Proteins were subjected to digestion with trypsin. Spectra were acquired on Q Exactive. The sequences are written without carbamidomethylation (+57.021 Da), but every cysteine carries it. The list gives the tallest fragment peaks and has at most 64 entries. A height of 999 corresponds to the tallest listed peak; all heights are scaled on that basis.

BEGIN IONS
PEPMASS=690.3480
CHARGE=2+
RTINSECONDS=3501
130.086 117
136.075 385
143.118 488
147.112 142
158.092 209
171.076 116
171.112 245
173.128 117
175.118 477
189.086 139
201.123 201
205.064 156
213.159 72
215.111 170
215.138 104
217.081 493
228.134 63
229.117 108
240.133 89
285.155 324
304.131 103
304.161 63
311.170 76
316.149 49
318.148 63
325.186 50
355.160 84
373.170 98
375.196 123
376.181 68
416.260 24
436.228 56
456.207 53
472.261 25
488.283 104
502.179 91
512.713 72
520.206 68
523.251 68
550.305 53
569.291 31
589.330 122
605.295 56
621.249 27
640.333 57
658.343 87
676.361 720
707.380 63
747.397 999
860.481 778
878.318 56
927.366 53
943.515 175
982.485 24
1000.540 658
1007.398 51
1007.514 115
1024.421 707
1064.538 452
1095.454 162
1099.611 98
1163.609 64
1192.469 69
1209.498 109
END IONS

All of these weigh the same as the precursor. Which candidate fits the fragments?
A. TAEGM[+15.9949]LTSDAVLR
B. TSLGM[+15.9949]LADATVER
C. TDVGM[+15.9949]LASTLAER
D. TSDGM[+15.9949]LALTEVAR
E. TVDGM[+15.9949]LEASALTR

The answer is C, TDVGM[+15.9949]LASTLAER.

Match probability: 0.99
Labelled peaks: 175.118 y1; 304.161 y2; 375.196 y3; 488.283 y4; 589.330 y5; 676.361 y6; 747.397 y7; 860.481 y8; 1007.514 y9; 1064.538 y10; 1163.609 y11; 217.081 b2; 316.149 b3; 373.170 b4; 520.206 b5; 158.092 y1-NH3; 943.515 y9-CH4SO; 1000.540 y10-CH4SO; 1099.611 y11-CH4SO; 355.160 b4-H2O; 456.207 b5-CH4SO; 569.291 b6-CH4SO; 640.333 b7-CH4SO; 189.086 a2; 658.343 parent-CH4SO(2+); 205.064 internal GM[+15.9949]; 215.138 internal TL; 304.131 internal VGM[+15.9949]; 318.148 internal GM[+15.9949]L